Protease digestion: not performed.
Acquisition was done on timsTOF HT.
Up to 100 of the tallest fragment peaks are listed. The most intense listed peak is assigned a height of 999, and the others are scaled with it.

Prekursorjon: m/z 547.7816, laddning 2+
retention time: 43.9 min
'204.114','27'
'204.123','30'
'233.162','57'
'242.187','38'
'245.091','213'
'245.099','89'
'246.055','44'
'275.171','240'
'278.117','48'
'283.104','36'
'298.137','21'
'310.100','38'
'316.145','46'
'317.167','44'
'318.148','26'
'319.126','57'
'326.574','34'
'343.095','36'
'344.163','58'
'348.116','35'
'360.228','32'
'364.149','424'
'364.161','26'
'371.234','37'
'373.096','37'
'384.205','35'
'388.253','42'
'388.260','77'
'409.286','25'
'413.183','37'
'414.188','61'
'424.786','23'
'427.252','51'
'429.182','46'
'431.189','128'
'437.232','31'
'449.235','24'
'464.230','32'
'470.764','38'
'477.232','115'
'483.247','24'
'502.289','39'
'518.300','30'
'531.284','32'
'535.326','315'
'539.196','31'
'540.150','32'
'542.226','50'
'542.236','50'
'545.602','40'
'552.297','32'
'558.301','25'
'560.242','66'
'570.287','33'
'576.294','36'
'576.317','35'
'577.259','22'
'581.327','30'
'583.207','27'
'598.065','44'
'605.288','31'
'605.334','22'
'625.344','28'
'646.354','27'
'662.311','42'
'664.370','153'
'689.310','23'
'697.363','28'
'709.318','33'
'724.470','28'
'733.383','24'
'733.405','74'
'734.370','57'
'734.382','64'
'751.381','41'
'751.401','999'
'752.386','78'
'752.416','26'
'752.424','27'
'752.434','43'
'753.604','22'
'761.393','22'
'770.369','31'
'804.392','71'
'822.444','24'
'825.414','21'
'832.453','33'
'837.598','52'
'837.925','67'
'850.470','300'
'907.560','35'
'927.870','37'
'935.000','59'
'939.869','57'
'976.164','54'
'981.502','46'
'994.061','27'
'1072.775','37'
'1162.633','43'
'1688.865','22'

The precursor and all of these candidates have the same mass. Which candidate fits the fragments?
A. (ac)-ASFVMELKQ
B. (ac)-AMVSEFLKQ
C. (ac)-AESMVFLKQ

Answer: B

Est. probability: 99%
Peak identities: y2 (275.171), y3 (388.253), y4 (535.326), y5 (664.370), y6 (751.401), y7 (850.470), y8 (981.502), b2 (245.099), b3 (344.163), b4 (431.189), b5 (560.242), y3-NH3 (371.234), y4-NH3 (518.300), y5-H2O (646.354), y6-H2O (733.383), y6-NH3 (734.370), y7-H2O (832.453), b4-H2O (413.183), b5-H2O (542.226), int(LK) (242.187), int(MVS) (318.148), int(SEF) (364.149)